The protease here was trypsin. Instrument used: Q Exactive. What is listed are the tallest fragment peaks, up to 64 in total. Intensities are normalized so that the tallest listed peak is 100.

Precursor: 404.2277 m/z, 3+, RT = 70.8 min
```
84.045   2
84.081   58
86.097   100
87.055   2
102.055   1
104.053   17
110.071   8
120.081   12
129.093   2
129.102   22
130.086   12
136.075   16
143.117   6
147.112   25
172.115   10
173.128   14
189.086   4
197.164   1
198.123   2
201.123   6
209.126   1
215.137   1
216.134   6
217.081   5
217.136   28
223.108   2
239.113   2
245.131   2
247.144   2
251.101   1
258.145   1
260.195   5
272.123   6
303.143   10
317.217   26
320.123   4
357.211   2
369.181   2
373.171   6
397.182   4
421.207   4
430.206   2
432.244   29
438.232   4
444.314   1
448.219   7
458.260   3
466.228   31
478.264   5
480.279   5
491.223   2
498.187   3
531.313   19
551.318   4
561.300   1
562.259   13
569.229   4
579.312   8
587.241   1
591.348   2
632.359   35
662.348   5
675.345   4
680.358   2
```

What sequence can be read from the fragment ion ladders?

The precursor at m/z 404.2277, charge 3+, has a neutral mass of 1209.661 Da.

y ions: C-terminus first, starting mass water plus a proton (19.018):
y1 147.112: +128.094 = K
y2 260.195: +113.083 = L/I
y3 317.217: +57.022 = G
y4 432.244: +115.027 = D
y5 531.313: +99.069 = V
y6 632.359: +101.046 = T
The last y ion falls 578.31 short of MH+, which corresponds to a stretch that the mass alone does not identify

b-ion ladder, read starting at the N-terminus, from a single proton (1.007):
b2 216.134: +215.127 = a gap that could be K + S
b4 466.228: +250.094 = a gap that could be S + Y
b5 579.312: +113.084 = L/I
b6 680.358: +101.046 = T

Reading, N- to C-terminus: (215.127 Da)(250.094 Da)LTVDGLK (unresolved stretches are given as masses). L stands for leucine or isoleucine, which have the same mass.

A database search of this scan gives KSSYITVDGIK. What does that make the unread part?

KS weighs 215.127, for the gap of 215.127.
SY weighs 250.095, for the gap of 250.094.
The whole peptide comes to 1209.661 Da, against 1209.661 measured.

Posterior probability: 99%
Fragment matches: {"y1": 147.112, "y2": 260.195, "y3": 317.217, "y4": 432.244, "y5": 531.313, "y6": 632.359, "b2": 216.134, "b4": 466.228, "b5": 579.312, "b6": 680.358, "y1-H2O": 129.102, "y1-NH3": 130.086, "b2-H2O": 198.123, "b4-H2O": 448.219, "b5-H2O": 561.300, "b6-H2O": 662.348, "a4": 438.232, "a5": 551.318, "int. TV-CO": 173.128, "int. TV": 201.123, "int. IT": 215.137, "int. SY-CO": 223.108, "int. SY": 251.101, "int. VDG": 272.123, "int. TVDG": 373.171, "imm(K-NH3)": 84.081, "imm(L/I)": 86.097, "imm(Y)": 136.075}